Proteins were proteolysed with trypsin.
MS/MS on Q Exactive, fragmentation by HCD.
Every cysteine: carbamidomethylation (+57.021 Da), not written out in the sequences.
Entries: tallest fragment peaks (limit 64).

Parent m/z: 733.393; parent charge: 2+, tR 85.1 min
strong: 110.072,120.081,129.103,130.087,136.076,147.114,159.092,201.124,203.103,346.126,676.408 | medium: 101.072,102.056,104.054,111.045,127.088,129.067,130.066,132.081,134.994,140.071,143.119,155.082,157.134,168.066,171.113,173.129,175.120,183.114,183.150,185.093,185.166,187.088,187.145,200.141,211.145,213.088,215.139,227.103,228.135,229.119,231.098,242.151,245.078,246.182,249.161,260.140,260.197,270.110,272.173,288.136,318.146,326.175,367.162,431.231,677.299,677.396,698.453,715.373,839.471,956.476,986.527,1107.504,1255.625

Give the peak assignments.
ion	m/z
y1	147.11
y2	246.18
y6	676.41
y7	839.47
y8	986.53
y11	1255.63
b2	211.15
b10	1107.50
y1-H2O	129.10
y1-NH3	130.09
a2	183.15
internal GPD	270.11
internal YPG	318.15
internal PGPD	367.16
internal PGYL	431.23
internal PGPDFY	677.30
F immonium	120.08
Y immonium	136.08

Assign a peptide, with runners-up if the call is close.
IPGPDFYPGYLVK
Posterior probability: 0.99

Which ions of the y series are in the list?
y1, y2, y6, y7, y8 and y11.

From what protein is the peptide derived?
Hydrazine synthase subunit alpha (kuste2861, Q1Q0T2, Kuenenia stuttgartiensis), residues 797 to 809.